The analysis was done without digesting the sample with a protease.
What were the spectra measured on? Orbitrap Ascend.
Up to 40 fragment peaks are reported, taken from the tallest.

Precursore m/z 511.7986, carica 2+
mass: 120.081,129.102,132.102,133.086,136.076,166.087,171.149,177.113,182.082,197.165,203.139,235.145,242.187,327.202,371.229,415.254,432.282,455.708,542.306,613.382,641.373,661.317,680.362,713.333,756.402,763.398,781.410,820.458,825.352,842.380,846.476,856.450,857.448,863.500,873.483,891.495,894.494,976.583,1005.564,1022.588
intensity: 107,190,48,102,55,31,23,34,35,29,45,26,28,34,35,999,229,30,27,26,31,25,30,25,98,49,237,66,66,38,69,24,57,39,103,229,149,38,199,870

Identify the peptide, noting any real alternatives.
KLTKDFSAL [90%]; or KLEKFSSAL [5%]

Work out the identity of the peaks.
132.102	y1+ +L
203.139	y2+ +A
680.362	y6+
781.410	y7+ +T
894.494	y8+ +L
242.187	b2+ +KL
820.458	b7+
891.495	b8+ +A
763.398	y7-H2O+
873.483	b8-H2O+
863.500	a8+
1022.588	parent+
120.081	Imm-F
Likely also present: RQIGSVDTF, charge 2, m/z 511.77; its peaks: y1+ 166.087, b5+ 542.306, b6+ 641.373, b7+ 756.402, b8+ 857.448